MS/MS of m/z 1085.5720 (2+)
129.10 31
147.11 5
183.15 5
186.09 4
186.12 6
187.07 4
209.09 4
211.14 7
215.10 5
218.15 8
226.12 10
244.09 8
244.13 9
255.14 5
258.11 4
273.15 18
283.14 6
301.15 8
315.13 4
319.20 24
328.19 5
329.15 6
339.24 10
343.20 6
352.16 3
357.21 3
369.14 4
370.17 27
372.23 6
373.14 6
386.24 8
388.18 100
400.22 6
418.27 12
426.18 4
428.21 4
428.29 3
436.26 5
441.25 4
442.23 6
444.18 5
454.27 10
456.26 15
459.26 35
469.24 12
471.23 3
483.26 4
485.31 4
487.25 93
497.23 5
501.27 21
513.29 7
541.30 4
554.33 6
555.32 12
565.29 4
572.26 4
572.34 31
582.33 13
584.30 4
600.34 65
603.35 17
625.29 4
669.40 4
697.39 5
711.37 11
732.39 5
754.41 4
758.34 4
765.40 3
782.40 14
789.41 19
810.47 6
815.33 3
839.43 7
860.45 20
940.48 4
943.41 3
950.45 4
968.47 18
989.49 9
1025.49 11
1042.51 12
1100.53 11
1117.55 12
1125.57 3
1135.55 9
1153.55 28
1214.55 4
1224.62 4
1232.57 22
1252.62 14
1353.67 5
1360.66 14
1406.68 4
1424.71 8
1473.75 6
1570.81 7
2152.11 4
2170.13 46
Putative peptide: SGKDVIPLKDQEAGEGQVTAK (confident, 99%)
Modifications: none; Chemical formula: C92H156N26O34; Mass error: +0.8 ppm; Backbone bonds with an ion: 17 of 20; Protein: Uncharacterized protein (U3KPB9); Protein positions: 570-590; Residues the ladder does not order: S1-K3, G16-Q17
Labelled peaks:
- y1, 147.11
- y2, 218.15
- y3, 319.20
- y4, 418.27
- y6, 603.35
- y7, 732.39
- y8, 789.41
- y9, 860.45
- y10, 989.49
- y11, 1117.55
- y12, 1232.57
- y13, 1360.66
- y14, 1473.75
- y15, 1570.81
- b3, 273.15
- b4, 388.18
- b5, 487.25
- b6, 600.34
- b7, 697.39
- b8, 810.47
- y1-H2O, 129.10
- y11-NH3, 1100.53
- b3-H2O, 255.14
- b4-H2O, 370.17
- b5-H2O, 469.24
- b6-H2O, 582.33
- b14-NH3^2, 711.37
- a5, 459.26
- a6, 572.34
- precursor, 2170.13
- internal IP-CO, 183.15
- internal GQ, 186.09
- internal GK, 186.12
- internal GE, 187.07
- internal IP, 211.14
- internal DV, 215.10
- internal DQ, 244.09
- internal KD, 244.13
- internal QE, 258.11
- internal GKD, 301.15
- internal EGQ, 315.13
- internal DVI, 328.19
- internal PLK, 339.24
- internal KDV, 343.20
- internal LKD, 357.21
- internal DQE, 373.14
- internal GKDV, 400.22
- internal PLKD, 454.27

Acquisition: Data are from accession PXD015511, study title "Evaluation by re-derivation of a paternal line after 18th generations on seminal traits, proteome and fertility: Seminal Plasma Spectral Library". In terms of species, the sample is from Oryctolagus cuniculus. Recorded for this sample: strain: paternal line R; material: seminal plasma; extract: 1D SDS-PAGE gel slices, in-gel trypsin digest. Proteolysis was carried out with trypsin. MS used: TripleTOF 5600.